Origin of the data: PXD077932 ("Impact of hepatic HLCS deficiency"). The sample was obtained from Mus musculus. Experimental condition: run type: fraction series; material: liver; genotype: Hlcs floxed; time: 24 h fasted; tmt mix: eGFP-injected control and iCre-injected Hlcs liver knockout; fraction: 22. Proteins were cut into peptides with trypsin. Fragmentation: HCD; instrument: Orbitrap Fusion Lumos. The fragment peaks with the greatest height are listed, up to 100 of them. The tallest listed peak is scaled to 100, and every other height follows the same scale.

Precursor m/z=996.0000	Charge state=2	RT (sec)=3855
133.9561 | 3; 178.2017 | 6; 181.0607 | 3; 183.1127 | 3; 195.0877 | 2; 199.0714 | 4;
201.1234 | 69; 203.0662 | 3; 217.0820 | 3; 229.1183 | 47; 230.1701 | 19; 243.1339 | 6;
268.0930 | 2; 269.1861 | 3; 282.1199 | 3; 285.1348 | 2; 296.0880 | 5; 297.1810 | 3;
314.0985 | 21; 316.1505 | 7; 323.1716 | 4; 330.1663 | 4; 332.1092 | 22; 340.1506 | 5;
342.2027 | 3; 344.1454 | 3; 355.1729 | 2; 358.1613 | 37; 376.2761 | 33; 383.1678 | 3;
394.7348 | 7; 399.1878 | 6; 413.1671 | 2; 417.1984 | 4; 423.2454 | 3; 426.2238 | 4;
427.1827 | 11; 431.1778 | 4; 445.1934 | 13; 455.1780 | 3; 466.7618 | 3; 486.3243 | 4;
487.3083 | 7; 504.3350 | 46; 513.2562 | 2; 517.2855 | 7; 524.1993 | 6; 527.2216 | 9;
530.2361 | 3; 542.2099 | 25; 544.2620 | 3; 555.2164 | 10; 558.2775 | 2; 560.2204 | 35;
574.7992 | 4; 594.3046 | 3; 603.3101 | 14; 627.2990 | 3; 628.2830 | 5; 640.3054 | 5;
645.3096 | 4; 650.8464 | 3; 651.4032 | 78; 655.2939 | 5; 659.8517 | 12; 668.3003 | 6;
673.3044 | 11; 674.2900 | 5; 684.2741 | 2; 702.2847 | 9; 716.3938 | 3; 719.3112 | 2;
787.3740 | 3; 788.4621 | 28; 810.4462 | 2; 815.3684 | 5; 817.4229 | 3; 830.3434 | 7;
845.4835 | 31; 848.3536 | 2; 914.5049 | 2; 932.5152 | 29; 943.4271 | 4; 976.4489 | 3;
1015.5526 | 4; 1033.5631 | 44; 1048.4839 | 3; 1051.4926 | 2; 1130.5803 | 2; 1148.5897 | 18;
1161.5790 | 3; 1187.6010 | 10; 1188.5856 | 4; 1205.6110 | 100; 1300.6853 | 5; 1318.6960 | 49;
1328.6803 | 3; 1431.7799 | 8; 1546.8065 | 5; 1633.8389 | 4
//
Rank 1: DLESDIIGDTSGHFQK[+229.1629]
Est. probability: 0.99
Next best: none close
PTMs: a TMT 6/10/11-plex tag on K16; Molecular formula: C83[13C]4H136N21[15N]O31; Mass error: +0.4 ppm; Backbone bonds with an ion: 14 of 15; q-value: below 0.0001
Identified fragments: 376.2761: y1+, 504.3350: y2+, 651.4032: y3+, 788.4621: y4+, 845.4835: y5+, 932.5152: y6+, 1033.5631: y7+, 1148.5897: y8+, 574.7992: y8++, 1205.6110: y9+, 603.3101: y9++, 1318.6960: y10+, 659.8517: y10++, 1431.7799: y11+, 716.3938: y11++, 1546.8065: y12+, 1633.8389: y13+, 817.4229: y13++, 229.1183: b2+, 358.1613: b3+, 445.1934: b4+, 560.2204: b5+, 673.3044: b6+, 486.3243: y2-H2O+, 487.3083: y2-NH3+, 914.5049: y6-H2O+, 1015.5526: y7-H2O+, 1130.5803: y8-H2O+, 1187.6010: y9-H2O+, 1188.5856: y9-NH3+, 594.3046: y9-H2O++, 1300.6853: y10-H2O+, 650.8464: y10-H2O++, 340.1506: b3-H2O+, 427.1827: b4-H2O+, 542.2099: b5-H2O+, 655.2939: b6-H2O+, 201.1234: a2+, 330.1663: a3+, 417.1984: a4+, 645.3096: a6+, 195.0877: int(GH), 199.0714: int(ES-H2O), 203.0662: int(SD), 217.0820: int(ES), 243.1339: int(LE), 282.1199: int(SGH), 285.1348: int(HF), 314.0985: int(ESD-H2O), 316.1505: int(SDI), 332.1092: int(ESD), 342.2027: int(DII), 383.1678: int(TSGH), 230.1701: whole tag